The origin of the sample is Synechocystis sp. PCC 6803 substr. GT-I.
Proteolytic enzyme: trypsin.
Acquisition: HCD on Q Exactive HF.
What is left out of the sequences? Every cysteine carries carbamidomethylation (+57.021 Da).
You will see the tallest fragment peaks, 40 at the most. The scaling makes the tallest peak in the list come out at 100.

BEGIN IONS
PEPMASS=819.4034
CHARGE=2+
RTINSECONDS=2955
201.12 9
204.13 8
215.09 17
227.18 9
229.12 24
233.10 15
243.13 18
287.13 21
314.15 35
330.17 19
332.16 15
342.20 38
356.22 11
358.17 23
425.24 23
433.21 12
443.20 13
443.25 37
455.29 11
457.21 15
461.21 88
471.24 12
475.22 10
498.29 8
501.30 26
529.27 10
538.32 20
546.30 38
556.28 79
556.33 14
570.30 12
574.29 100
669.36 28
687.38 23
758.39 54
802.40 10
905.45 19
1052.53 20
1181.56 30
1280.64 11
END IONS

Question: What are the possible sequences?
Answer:
* TGQAVEFFPCPSIGK	0.99

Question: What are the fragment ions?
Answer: 758.39 [y7], 1181.56 [y10], 501.30 [y5], 358.17 [b4], 287.13 [b3], 1052.53 [y9], 905.45 [y8], 1280.64 [y11], 204.13 [y2]

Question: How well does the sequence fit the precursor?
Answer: The calculated m/z equals 819.4032; accordingly, the error equals +0.2 ppm.